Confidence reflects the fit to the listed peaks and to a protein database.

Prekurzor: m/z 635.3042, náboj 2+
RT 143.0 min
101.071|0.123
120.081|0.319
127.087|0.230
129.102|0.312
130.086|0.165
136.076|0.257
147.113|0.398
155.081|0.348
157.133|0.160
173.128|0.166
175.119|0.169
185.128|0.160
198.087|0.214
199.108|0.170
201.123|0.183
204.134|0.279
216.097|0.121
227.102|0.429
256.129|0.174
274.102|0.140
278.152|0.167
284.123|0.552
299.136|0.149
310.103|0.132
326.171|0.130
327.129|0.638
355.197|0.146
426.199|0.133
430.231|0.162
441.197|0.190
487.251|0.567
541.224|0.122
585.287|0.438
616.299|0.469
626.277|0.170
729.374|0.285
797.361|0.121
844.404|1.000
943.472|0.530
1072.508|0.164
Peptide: (carb)-GPEVDIEGPEGK
Chance of being right: 0.99
Close rivals: none in contention
Molecular formula: C53H84N14O22
Theoretical neutral mass: 1268.5885 Da
Precursor mass error: +4.2 ppm
Bonds covered: 10 of 11
Protein: Neuroblast differentiation-associated protein AHNAK (AHNAK, Q09666)
Protein positions: 4490-4501
Species: Homo sapiens
Stretches of unproven order: P9-E10
Matched peaks: y1 = 147.113; y2 = 204.134; y4 = 430.231; y5 = 487.251; y6 = 616.299; y7 = 729.374; y8 = 844.404; y9 = 943.472; y10 = 1072.508; y11(2+) = 585.287; b2 = 198.087; b3 = 327.129; b4 = 426.199; b5 = 541.224; y1-H2O = 129.102; y1-NH3 = 130.086; a3 = 299.136; int. GP-CO = 127.087; int. GP = 155.081; int. PE-CO = 199.108; int. PE = 227.102; int. EGP = 284.123; int. PEV = 326.171; int. PEVD = 441.197

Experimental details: Species: Homo sapiens. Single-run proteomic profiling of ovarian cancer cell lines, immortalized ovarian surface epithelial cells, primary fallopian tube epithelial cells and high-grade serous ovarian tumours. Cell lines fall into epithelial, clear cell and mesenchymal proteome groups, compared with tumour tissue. Digestion was done with trypsin. For these spectra the fragmentation method was HCD.